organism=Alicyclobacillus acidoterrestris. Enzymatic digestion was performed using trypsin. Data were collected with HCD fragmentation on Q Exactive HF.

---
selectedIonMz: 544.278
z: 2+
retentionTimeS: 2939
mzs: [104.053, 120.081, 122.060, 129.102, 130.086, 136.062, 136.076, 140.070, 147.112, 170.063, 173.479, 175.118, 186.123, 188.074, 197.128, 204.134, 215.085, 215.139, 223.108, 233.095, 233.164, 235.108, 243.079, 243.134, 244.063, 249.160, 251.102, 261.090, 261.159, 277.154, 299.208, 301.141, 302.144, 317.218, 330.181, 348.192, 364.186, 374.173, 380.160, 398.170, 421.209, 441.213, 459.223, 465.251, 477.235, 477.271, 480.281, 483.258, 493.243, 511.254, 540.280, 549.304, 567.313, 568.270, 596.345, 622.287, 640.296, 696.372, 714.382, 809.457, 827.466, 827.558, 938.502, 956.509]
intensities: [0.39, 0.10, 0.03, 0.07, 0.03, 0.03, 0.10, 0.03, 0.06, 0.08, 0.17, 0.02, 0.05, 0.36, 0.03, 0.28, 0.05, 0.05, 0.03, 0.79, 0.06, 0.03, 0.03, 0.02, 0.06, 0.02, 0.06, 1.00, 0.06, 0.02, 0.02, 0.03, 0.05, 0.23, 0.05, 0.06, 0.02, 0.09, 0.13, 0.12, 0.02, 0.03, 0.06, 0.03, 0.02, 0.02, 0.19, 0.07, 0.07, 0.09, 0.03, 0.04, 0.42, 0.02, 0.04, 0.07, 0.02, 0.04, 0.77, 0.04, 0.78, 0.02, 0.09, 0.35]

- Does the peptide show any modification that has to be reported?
  No.

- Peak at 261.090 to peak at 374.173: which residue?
  Gap 113.083: leucine or isoleucine (L/I), residue mass 113.084.

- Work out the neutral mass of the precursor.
  1086.541 Da, from (m/z − 1.00728) × 2.

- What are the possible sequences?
  1) MEIFSYLGK, confident, 99%

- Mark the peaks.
  147.112: y1, 204.134: y2, 317.218: y3, 480.281: y4, 567.313: y5, 714.382: y6, 827.466: y7, 956.509: y8, 261.090: b2, 374.173: b3, 129.102: y1-H2O, 130.086: y1-NH3, 186.123: y2-H2O, 299.208: y3-H2O, 549.304: y5-H2O, 696.372: y6-H2O, 809.457: y7-H2O, 938.502: y8-H2O, 243.079: b2-H2O, 233.095: a2, 215.139: int(EI-CO), 223.108: int(SY-CO), 233.164: int(IF-CO), 235.108: int(FS), 243.134: int(EI), 249.160: int(YL-CO), 251.102: int(SY), 261.159: int(IF), 277.154: int(YL), 330.181: int(IFS-H2O), 348.192: int(IFS), 364.186: int(SYL), 380.160: int(FSY-H2O), 398.170: int(FSY), 421.209: int(SYLG), 477.235: int(EIFS), 511.254: int(IFSY), 104.053: Imm-M, 120.081: Imm-F, 136.076: Imm-Y